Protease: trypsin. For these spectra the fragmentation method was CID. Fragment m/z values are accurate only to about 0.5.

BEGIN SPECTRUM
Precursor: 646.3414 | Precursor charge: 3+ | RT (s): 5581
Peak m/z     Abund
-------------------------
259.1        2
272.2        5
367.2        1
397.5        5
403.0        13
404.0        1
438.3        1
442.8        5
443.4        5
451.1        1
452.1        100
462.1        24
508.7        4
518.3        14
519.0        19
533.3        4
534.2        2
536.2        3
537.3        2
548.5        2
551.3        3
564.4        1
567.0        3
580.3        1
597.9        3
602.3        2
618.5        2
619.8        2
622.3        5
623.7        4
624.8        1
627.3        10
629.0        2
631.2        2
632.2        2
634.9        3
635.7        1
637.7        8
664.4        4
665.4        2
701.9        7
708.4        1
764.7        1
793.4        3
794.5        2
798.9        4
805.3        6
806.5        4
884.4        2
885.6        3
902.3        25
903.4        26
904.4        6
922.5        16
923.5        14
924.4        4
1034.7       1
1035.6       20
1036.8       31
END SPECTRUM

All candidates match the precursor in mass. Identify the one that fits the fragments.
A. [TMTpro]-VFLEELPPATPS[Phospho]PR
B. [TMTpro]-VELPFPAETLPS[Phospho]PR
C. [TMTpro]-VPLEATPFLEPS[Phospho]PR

Candidate A. b and y ions matched to peaks: 15 for A, 5 for B and 5 for C.

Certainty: probable, 95%
Fragment matches: 272.2 is y2, 536.2 is y4, 805.3 is y7, 902.3 is y8, 452.1 is y8^2, 551.3 is b2, 664.4 is b3, 793.4 is b4, 922.5 is b5, 1035.6 is b6, 567.0 is b7^2, 884.4 is y8-H2O, 533.3 is b2-H2O, 403.0 is y7^2 or y8-H3PO4^2, 518.3 is y4-H2O or b6^2, 665.4 is b3+i, 794.5 is b4+i